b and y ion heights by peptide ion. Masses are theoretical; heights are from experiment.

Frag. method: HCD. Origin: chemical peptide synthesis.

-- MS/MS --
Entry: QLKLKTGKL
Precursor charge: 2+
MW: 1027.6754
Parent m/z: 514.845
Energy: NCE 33
#Ion m/z;Rel. Int.;Annotation
132.102;23;y1
242.150;24;b2
260.197;23;y2
317.218;11;y3
394.274;17;y7^2+
418.266;17;y4
449.298;49;b8^2+
546.361;46;y5
659.445;58;y6
787.540;100;y7

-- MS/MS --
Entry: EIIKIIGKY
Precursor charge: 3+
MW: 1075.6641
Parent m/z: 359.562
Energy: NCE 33
#Ion m/z;Rel. Int.;Annotation
182.081;23;y1
243.134;3;b2
299.202;22;b5^2+
310.176;32;y2
361.234;18;y6^2+
367.198;100;y3
417.776;3;y7^2+
480.282;53;y4
593.366;30;y5
721.461;12;y6

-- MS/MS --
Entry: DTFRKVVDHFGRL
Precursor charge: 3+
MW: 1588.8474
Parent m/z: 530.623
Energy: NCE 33
#Ion m/z;Rel. Int.;Annotation
132.102;60;y1
217.082;21;b2
288.203;3;y2
315.180;51;y5^2+
345.224;26;y3
372.693;17;y6^2+
374.211;19;b6^2+
422.227;11;y7^2+
423.745;10;b7^2+
471.761;3;y8^2+
481.259;24;b8^2+
492.293;100;y4
520.251;3;b4
549.788;38;b9^2+
613.859;3;y10^2+
623.322;7;b10^2+
629.352;39;y5
648.346;10;b5
687.394;8;y11^2+
744.379;24;y6
747.415;14;b6
843.447;7;y7
846.483;9;b7
961.510;14;b8

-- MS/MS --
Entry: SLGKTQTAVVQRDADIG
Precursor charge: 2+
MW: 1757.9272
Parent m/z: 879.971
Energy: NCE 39
#Ion m/z;Rel. Int.;Annotation
201.123;48;b2
258.145;14;b3
487.287;27;b5
774.374;19;y7
873.442;51;y8
972.511;51;y9
1043.548;59;y10
1144.596;72;y11
1272.654;62;y12
1373.702;100;y13

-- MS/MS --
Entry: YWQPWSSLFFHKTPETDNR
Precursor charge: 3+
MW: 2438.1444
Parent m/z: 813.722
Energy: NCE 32
#Ion m/z;Rel. Int.;Annotation
175.119;45;y1
289.162;44;y2
350.150;46;b2
505.237;14;y4
731.332;54;y6
752.881;18;y12^2+
832.380;40;y7
960.474;33;y8
981.479;100;y16^2+
1097.533;36;y9
1244.602;35;y10
1391.670;16;y11

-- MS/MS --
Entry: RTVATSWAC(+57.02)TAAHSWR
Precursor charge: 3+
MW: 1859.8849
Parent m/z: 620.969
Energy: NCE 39
#Ion m/z;Rel. Int.;Annotation
175.119;100;y1
293.148;20;y4^2+
357.224;7;b3
361.198;11;y2
428.262;11;b4
448.230;28;y3
529.309;17;b5
585.289;33;y4
603.290;15;b11^2+
616.341;66;b6
656.326;38;y5
727.363;41;y6
802.421;36;b7
828.411;34;y7
873.458;30;b8
988.442;37;y8
1059.479;20;y9
1134.536;6;b10
1205.573;7;b11

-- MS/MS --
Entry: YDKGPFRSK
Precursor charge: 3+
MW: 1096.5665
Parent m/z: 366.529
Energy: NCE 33
#Ion m/z;Rel. Int.;Annotation
147.113;57;y1
234.145;4;y2
269.161;5;y4^2+
317.687;12;y5^2+
346.198;15;y6^2+
390.246;9;y3
410.245;11;y7^2+
467.759;8;y8^2+
537.314;23;y4
634.367;38;y5
691.389;100;y6

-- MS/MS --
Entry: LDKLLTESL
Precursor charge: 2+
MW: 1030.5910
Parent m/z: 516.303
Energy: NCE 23
#Ion m/z;Rel. Int.;Annotation
132.102;43;y1
219.134;100;y2
229.118;22;b2
342.718;1;b6^2+
348.177;12;y3
357.213;9;b3
407.239;8;b7^2+
449.224;43;y4
450.755;26;b8^2+
470.297;24;b4
562.308;10;y5
583.381;79;b5
675.392;8;y6
684.429;20;b6
803.487;38;y7
813.472;60;b7
900.504;52;b8
918.514;35;y8

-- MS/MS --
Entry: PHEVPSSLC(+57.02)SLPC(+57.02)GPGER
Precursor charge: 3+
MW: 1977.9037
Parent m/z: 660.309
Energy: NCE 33
#Ion m/z;Rel. Int.;Annotation
175.119;15;y1
235.119;9;b2
364.162;6;b3
367.677;4;b7^2+
386.674;32;y7^2+
424.219;7;b8^2+
458.236;8;y4
463.230;15;b4
504.234;3;b9^2+
515.257;13;y5
647.315;3;b6
675.288;10;y6
734.347;19;b7
772.341;100;y7
847.431;9;b8
885.425;6;y8
972.457;11;y9
1094.494;6;b10
1132.487;6;y10
1207.578;3;b11

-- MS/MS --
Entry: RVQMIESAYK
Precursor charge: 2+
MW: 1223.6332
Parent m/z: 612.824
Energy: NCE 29
#Ion m/z;Rel. Int.;Annotation
147.113;61;y1
310.176;59;y2
314.684;5;b5^2+
379.205;5;b6^2+
381.213;12;y3
384.235;5;b3
422.721;7;b7^2+
468.245;25;y4
515.276;10;b4
597.288;7;y5
628.360;18;b5
710.372;3;y6
757.403;35;b6
841.412;1;y7
844.435;22;b7
915.472;100;b8
1068.539;3;y9
1078.535;57;b9